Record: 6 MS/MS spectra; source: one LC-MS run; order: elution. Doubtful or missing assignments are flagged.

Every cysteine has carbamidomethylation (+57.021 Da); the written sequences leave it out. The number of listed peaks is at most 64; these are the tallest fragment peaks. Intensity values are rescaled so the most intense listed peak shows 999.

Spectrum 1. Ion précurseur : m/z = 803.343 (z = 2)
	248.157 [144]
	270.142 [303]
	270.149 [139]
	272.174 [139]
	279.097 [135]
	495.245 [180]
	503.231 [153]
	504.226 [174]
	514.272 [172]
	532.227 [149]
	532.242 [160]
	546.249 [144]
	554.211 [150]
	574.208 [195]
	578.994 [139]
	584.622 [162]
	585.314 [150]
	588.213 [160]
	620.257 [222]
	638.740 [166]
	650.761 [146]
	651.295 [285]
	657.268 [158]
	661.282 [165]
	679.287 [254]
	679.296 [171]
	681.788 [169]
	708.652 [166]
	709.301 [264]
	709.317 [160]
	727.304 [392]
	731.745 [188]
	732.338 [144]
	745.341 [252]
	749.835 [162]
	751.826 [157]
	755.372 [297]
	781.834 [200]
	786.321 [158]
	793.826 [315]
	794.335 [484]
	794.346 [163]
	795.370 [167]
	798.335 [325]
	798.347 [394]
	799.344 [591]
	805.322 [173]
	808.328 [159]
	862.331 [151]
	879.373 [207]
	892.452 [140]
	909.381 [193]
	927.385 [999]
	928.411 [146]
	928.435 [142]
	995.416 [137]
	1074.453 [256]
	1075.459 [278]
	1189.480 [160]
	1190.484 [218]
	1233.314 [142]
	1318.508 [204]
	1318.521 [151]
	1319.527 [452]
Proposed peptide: STVEDFEANTS(ph)PTK
Posterior probability: 0.85
Other possibilities: STVEDFEANTSPT(ph)K - 0.10
The site of the modification is ambiguous.
Calculated mass: 1604.6607 Da
Cleavages seen: 8 of 13
Residues whose order the peaks leave open: S1-T2, N9-P12, T13-K14
Ion assignments, assuming the first:
	248.157 [144] y(2)
	270.142 [303] b(3)-H2O
	270.149 [139] n/a
	272.174 [139] n/a
	279.097 [135] n/a
	495.245 [180] n/a
	503.231 [153] n/a
	504.226 [174] n/a
	514.272 [172] n/a
	532.227 [149] b(5)
	532.242 [160] n/a
	546.249 [144] y(10)-H3PO4(2+)
	554.211 [150] n/a
	574.208 [195] n/a
	578.994 [139] n/a
	584.622 [162] n/a
	585.314 [150] n/a
	588.213 [160] n/a
	620.257 [222] n/a
	638.740 [166] n/a
	650.761 [146] y(11)-H2O(2+)
	651.295 [285] n/a
	657.268 [158] n/a
	661.282 [165] b(6)-H2O
	679.287 [254] n/a
	679.296 [171] b(6)
	681.788 [169] n/a
	708.652 [166] n/a
	709.301 [264] y(12)(2+)
	709.317 [160] n/a
	727.304 [392] y(6)
	731.745 [188] n/a
	732.338 [144] n/a
	745.341 [252] n/a
	749.835 [162] n/a
	751.826 [157] n/a
	755.372 [297] n/a
	781.834 [200] n/a
	786.321 [158] n/a
	793.826 [315] n/a
	794.335 [484] p-H2O(2+)
	794.346 [163] n/a
	795.370 [167] n/a
	798.335 [325] y(7)
	798.347 [394] n/a
	799.344 [591] n/a
	805.322 [173] n/a
	808.328 [159] b(7)
	862.331 [151] n/a
	879.373 [207] b(8)
	892.452 [140] n/a
	909.381 [193] y(8)-H2O
	927.385 [999] y(8)
	928.411 [146] n/a
	928.435 [142] n/a
	995.416 [137] n/a
	1074.453 [256] y(9)
	1075.459 [278] y(9) isotope
	1189.480 [160] y(10)
	1190.484 [218] y(10) isotope
	1233.314 [142] n/a
	1318.508 [204] n/a
	1318.521 [151] y(11)
	1319.527 [452] n/a

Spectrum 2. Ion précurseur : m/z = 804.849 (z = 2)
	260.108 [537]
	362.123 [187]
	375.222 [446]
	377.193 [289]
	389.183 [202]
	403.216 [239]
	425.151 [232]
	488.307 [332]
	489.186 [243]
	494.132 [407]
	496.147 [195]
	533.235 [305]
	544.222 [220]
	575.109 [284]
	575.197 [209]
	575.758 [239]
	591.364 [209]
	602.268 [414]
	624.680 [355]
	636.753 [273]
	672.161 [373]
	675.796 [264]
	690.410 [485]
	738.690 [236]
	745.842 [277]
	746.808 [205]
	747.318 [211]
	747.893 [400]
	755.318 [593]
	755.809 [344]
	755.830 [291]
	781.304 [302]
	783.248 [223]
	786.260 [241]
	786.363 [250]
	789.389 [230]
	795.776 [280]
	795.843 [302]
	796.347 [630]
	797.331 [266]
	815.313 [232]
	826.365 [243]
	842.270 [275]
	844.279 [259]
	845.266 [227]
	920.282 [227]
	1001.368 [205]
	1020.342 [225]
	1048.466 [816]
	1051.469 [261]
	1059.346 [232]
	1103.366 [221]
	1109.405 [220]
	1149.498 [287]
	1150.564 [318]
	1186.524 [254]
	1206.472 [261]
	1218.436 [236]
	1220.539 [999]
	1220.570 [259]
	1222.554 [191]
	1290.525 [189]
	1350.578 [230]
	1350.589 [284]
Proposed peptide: VCEATY(ph)DTTLVEK
Posterior probability: 0.99
Calculated mass: 1607.6790 Da
Cleavages seen: 10 of 12
Residues whose order the peaks leave open: V11-K13
Ion assignments:
	260.108 [537] b(2)
	362.123 [187] n/a
	375.222 [446] y(3)
	377.193 [289] n/a
	389.183 [202] n/a
	403.216 [239] y(7)(2+)
	425.151 [232] n/a
	488.307 [332] y(4)
	489.186 [243] n/a
	494.132 [407] n/a
	496.147 [195] n/a
	533.235 [305] n/a
	544.222 [220] n/a
	575.109 [284] n/a
	575.197 [209] n/a
	575.758 [239] n/a
	591.364 [209] n/a
	602.268 [414] y(10)-NH3(2+)
	624.680 [355] n/a
	636.753 [273] n/a
	672.161 [373] n/a
	675.796 [264] n/a
	690.410 [485] y(6)
	738.690 [236] n/a
	745.842 [277] n/a
	746.808 [205] y(12)-NH3(2+)
	747.318 [211] n/a
	747.893 [400] n/a
	755.318 [593] y(12)(2+)
	755.809 [344] n/a
	755.830 [291] n/a
	781.304 [302] n/a
	783.248 [223] n/a
	786.260 [241] b(6)-H2O
	786.363 [250] n/a
	789.389 [230] n/a
	795.776 [280] n/a
	795.843 [302] p-H2O(2+)
	796.347 [630] p-NH3(2+)
	797.331 [266] n/a
	815.313 [232] n/a
	826.365 [243] n/a
	842.270 [275] n/a
	844.279 [259] n/a
	845.266 [227] n/a
	920.282 [227] n/a
	1001.368 [205] n/a
	1020.342 [225] b(8)
	1048.466 [816] y(8)
	1051.469 [261] n/a
	1059.346 [232] n/a
	1103.366 [221] b(9)-H2O
	1109.405 [220] n/a
	1149.498 [287] y(9)
	1150.564 [318] n/a
	1186.524 [254] n/a
	1206.472 [261] n/a
	1218.436 [236] n/a
	1220.539 [999] y(10)
	1220.570 [259] n/a
	1222.554 [191] n/a
	1290.525 [189] n/a
	1350.578 [230] n/a
	1350.589 [284] n/a

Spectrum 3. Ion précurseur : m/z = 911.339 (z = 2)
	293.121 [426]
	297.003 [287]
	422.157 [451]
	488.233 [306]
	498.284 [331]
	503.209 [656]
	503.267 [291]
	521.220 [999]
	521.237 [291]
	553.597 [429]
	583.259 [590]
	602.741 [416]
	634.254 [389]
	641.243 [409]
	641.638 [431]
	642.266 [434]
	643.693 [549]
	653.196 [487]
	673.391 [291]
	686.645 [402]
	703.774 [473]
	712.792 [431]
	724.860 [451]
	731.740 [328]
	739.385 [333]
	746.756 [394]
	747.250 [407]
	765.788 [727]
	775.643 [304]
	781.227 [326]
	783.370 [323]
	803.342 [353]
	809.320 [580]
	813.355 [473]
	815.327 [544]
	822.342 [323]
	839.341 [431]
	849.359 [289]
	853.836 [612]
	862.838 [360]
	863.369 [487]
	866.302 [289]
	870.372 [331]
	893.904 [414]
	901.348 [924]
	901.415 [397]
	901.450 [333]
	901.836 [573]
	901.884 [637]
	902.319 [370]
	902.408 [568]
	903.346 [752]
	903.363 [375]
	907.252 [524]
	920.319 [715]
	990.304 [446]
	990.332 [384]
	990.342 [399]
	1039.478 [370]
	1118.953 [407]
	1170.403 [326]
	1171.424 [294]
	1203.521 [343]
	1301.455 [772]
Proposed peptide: EYEVMYSS(ph)SCETTR
Posterior probability: 0.25
Other possibilities: EYEVMYSSS(ph)CETTR - 0.20; EYEVMYSSSCET(ph)TR - 0.20; EYEVMYSSSCETT(ph)R - 0.20
The site of the modification is ambiguous.
Ion assignments, assuming the first:
	293.121 [426] n/a
	297.003 [287] n/a
	422.157 [451] b(3)
	488.233 [306] n/a
	498.284 [331] n/a
	503.209 [656] b(4)-H2O
	503.267 [291] n/a
	521.220 [999] b(4)
	521.237 [291] n/a
	553.597 [429] n/a
	583.259 [590] n/a
	602.741 [416] n/a
	634.254 [389] b(5)-H2O
	641.243 [409] n/a
	641.638 [431] n/a
	642.266 [434] n/a
	643.693 [549] n/a
	653.196 [487] n/a
	673.391 [291] n/a
	686.645 [402] n/a
	703.774 [473] n/a
	712.792 [431] n/a
	724.860 [451] n/a
	731.740 [328] n/a
	739.385 [333] n/a
	746.756 [394] n/a
	747.250 [407] n/a
	765.788 [727] n/a
	775.643 [304] n/a
	781.227 [326] n/a
	783.370 [323] n/a
	803.342 [353] n/a
	809.320 [580] n/a
	813.355 [473] n/a
	815.327 [544] b(6)
	822.342 [323] y(7)-H3PO4
	839.341 [431] n/a
	849.359 [289] n/a
	853.836 [612] n/a
	862.838 [360] n/a
	863.369 [487] n/a
	866.302 [289] n/a
	870.372 [331] n/a
	893.904 [414] n/a
	901.348 [924] n/a
	901.415 [397] n/a
	901.450 [333] n/a
	901.836 [573] n/a
	901.884 [637] n/a
	902.319 [370] n/a
	902.408 [568] n/a
	903.346 [752] n/a
	903.363 [375] n/a
	907.252 [524] n/a
	920.319 [715] y(7)
	990.304 [446] n/a
	990.332 [384] y(8)-NH3
	990.342 [399] n/a
	1039.478 [370] n/a
	1118.953 [407] n/a
	1170.403 [326] y(9)
	1171.424 [294] n/a
	1203.521 [343] n/a
	1301.455 [772] y(10)

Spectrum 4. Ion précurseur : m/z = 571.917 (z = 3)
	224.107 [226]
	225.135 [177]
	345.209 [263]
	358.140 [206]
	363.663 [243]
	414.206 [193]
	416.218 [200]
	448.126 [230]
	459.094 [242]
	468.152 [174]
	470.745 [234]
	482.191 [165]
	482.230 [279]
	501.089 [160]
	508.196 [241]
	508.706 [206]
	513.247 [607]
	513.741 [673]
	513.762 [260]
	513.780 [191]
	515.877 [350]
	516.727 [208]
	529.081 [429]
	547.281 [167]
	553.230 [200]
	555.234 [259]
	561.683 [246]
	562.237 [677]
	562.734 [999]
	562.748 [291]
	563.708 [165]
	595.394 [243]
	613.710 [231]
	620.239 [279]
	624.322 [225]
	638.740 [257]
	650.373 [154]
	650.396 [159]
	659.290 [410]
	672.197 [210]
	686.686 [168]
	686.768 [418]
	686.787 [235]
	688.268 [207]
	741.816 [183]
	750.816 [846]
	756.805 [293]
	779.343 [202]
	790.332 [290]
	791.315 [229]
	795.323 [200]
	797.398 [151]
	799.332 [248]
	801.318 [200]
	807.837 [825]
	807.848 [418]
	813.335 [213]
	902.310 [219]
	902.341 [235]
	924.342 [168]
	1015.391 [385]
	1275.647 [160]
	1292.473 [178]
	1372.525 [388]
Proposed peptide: VNKPMELY(ph)Y(ph)APTK
Posterior probability: 0.99
Calculated mass: 1712.7286 Da
Cleavages seen: 7 of 12
Residues whose order the peaks leave open: P4-E6, Y9-A10, P11-K13
Ion assignments:
	224.107 [226] n/a
	225.135 [177] n/a
	345.209 [263] y(3)
	358.140 [206] n/a
	363.663 [243] n/a
	414.206 [193] n/a
	416.218 [200] n/a
	448.126 [230] n/a
	459.094 [242] n/a
	468.152 [174] n/a
	470.745 [234] n/a
	482.191 [165] n/a
	482.230 [279] n/a
	501.089 [160] n/a
	508.196 [241] y(7)(2+)
	508.706 [206] n/a
	513.247 [607] n/a
	513.741 [673] n/a
	513.762 [260] n/a
	513.780 [191] n/a
	515.877 [350] n/a
	516.727 [208] n/a
	529.081 [429] n/a
	547.281 [167] n/a
	553.230 [200] n/a
	555.234 [259] n/a
	561.683 [246] n/a
	562.237 [677] n/a
	562.734 [999] n/a
	562.748 [291] n/a
	563.708 [165] y(8)-H2O(2+)
	595.394 [243] n/a
	613.710 [231] n/a
	620.239 [279] n/a
	624.322 [225] n/a
	638.740 [257] n/a
	650.373 [154] n/a
	650.396 [159] n/a
	659.290 [410] y(5)
	672.197 [210] n/a
	686.686 [168] n/a
	686.768 [418] y(10)(2+)
	686.787 [235] n/a
	688.268 [207] n/a
	741.816 [183] y(11)-H2O(2+)
	750.816 [846] y(11)(2+)
	756.805 [293] n/a
	779.343 [202] n/a
	790.332 [290] n/a
	791.315 [229] n/a
	795.323 [200] n/a
	797.398 [151] n/a
	799.332 [248] y(12)-NH3(2+)
	801.318 [200] n/a
	807.837 [825] y(12)(2+)
	807.848 [418] n/a
	813.335 [213] n/a
	902.310 [219] y(6)
	902.341 [235] n/a
	924.342 [168] n/a
	1015.391 [385] y(7)
	1275.647 [160] n/a
	1292.473 [178] n/a
	1372.525 [388] y(10)

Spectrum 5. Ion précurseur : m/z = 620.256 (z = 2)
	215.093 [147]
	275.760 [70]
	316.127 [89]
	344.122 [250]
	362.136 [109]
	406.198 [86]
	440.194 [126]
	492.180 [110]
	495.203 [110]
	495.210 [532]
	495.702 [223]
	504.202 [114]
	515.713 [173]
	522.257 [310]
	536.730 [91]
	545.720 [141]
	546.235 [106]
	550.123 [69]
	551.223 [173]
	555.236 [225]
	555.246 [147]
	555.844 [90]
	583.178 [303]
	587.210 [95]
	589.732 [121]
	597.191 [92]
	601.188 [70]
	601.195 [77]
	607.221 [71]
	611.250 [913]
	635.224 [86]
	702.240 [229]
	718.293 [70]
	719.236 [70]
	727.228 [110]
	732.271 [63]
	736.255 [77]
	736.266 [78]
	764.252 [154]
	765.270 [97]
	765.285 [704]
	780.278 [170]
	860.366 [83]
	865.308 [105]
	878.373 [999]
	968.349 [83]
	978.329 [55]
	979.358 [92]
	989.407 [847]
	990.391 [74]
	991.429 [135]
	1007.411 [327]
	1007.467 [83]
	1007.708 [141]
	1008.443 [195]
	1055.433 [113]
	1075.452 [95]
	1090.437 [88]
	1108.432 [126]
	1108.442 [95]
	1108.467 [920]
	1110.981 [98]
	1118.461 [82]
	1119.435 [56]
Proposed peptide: MTELY(ph)DYPK
Posterior probability: 0.90
Other possibilities: MTELYDY(ph)PK - 0.10
The site of the modification is ambiguous.
Calculated mass: 1238.4930 Da
Cleavages seen: 5 of 8
Residues whose order the peaks leave open: D6-K9
Ion assignments, assuming the first:
	215.093 [147] n/a
	275.760 [70] n/a
	316.127 [89] n/a
	344.122 [250] b(3)-H2O
	362.136 [109] b(3)
	406.198 [86] n/a
	440.194 [126] n/a
	492.180 [110] n/a
	495.203 [110] y(7)-H2O(2+)
	495.210 [532] n/a
	495.702 [223] y(7)-NH3(2+)
	504.202 [114] y(7)(2+)
	515.713 [173] n/a
	522.257 [310] y(4)
	536.730 [91] n/a
	545.720 [141] y(8)-H2O(2+)
	546.235 [106] n/a
	550.123 [69] n/a
	551.223 [173] n/a
	555.236 [225] n/a
	555.246 [147] n/a
	555.844 [90] n/a
	583.178 [303] n/a
	587.210 [95] internal-TELY(ph)
	589.732 [121] n/a
	597.191 [92] n/a
	601.188 [70] internal-ELY(ph)D
	601.195 [77] n/a
	607.221 [71] n/a
	611.250 [913] p-H2O(2+)
	635.224 [86] n/a
	702.240 [229] n/a
	718.293 [70] n/a
	719.236 [70] n/a
	727.228 [110] n/a
	732.271 [63] n/a
	736.255 [77] n/a
	736.266 [78] n/a
	764.252 [154] n/a
	765.270 [97] n/a
	765.285 [704] y(5)
	780.278 [170] n/a
	860.366 [83] y(6)-H2O
	865.308 [105] n/a
	878.373 [999] y(6)
	968.349 [83] n/a
	978.329 [55] b(7)-H2O
	979.358 [92] n/a
	989.407 [847] y(7)-H2O
	990.391 [74] y(7)-NH3
	991.429 [135] n/a
	1007.411 [327] y(7)
	1007.467 [83] n/a
	1007.708 [141] n/a
	1008.443 [195] n/a
	1055.433 [113] n/a
	1075.452 [95] n/a
	1090.437 [88] y(8)-H2O
	1108.432 [126] n/a
	1108.442 [95] n/a
	1108.467 [920] y(8)
	1110.981 [98] n/a
	1118.461 [82] n/a
	1119.435 [56] n/a

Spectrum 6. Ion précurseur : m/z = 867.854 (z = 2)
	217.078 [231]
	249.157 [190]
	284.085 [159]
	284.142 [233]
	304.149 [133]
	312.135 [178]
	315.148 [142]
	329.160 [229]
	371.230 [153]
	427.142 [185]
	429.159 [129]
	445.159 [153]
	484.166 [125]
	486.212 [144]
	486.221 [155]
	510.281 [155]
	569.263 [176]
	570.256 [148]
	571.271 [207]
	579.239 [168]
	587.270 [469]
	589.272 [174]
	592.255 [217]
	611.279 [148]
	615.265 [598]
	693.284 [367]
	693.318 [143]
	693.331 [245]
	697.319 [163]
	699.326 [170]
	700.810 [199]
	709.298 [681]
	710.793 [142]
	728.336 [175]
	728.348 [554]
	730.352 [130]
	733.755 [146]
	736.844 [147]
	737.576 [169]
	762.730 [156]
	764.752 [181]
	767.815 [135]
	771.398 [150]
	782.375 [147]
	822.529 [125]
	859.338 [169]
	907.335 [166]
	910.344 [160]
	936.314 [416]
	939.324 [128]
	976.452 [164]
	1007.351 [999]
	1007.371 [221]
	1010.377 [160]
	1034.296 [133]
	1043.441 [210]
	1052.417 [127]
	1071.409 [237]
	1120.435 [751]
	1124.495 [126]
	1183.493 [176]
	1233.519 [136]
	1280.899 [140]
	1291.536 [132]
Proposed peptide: EAEDGIIAY(ph)DDCGVK
Posterior probability: 0.99
Calculated mass: 1733.6855 Da
Cleavages seen: 7 of 14
Residues whose order the peaks leave open: E1-A2, E3-D4, D10-K15
Ion assignments:
	217.078 [231] n/a
	249.157 [190] n/a
	284.085 [159] n/a
	284.142 [233] n/a
	304.149 [133] n/a
	312.135 [178] n/a
	315.148 [142] n/a
	329.160 [229] n/a
	371.230 [153] n/a
	427.142 [185] b(4)-H2O
	429.159 [129] n/a
	445.159 [153] b(4)
	484.166 [125] b(5)-H2O
	486.212 [144] n/a
	486.221 [155] n/a
	510.281 [155] n/a
	569.263 [176] n/a
	570.256 [148] n/a
	571.271 [207] n/a
	579.239 [168] n/a
	587.270 [469] a(6)
	589.272 [174] n/a
	592.255 [217] n/a
	611.279 [148] n/a
	615.265 [598] b(6)
	693.284 [367] y(6)
	693.318 [143] n/a
	693.331 [245] n/a
	697.319 [163] n/a
	699.326 [170] n/a
	700.810 [199] n/a
	709.298 [681] n/a
	710.793 [142] n/a
	728.336 [175] n/a
	728.348 [554] b(7)
	730.352 [130] n/a
	733.755 [146] n/a
	736.844 [147] n/a
	737.576 [169] n/a
	762.730 [156] n/a
	764.752 [181] n/a
	767.815 [135] y(13)(2+)
	771.398 [150] n/a
	782.375 [147] n/a
	822.529 [125] n/a
	859.338 [169] p-NH3(2+)
	907.335 [166] n/a
	910.344 [160] n/a
	936.314 [416] y(7)
	939.324 [128] n/a
	976.452 [164] n/a
	1007.351 [999] y(8)
	1007.371 [221] n/a
	1010.377 [160] n/a
	1034.296 [133] n/a
	1043.441 [210] n/a
	1052.417 [127] n/a
	1071.409 [237] n/a
	1120.435 [751] y(9)
	1124.495 [126] n/a
	1183.493 [176] n/a
	1233.519 [136] y(10)
	1280.899 [140] n/a
	1291.536 [132] n/a

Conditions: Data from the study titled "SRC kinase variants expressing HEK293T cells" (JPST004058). The sample was prepared from Homo sapiens. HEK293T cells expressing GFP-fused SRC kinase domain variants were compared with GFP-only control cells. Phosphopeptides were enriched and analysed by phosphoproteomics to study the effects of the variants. Recorded for this sample: strain: HEK293T; material: cell lysate; extract: TiO2 phosphopeptide enrichment. Proteins were digested with trypsin.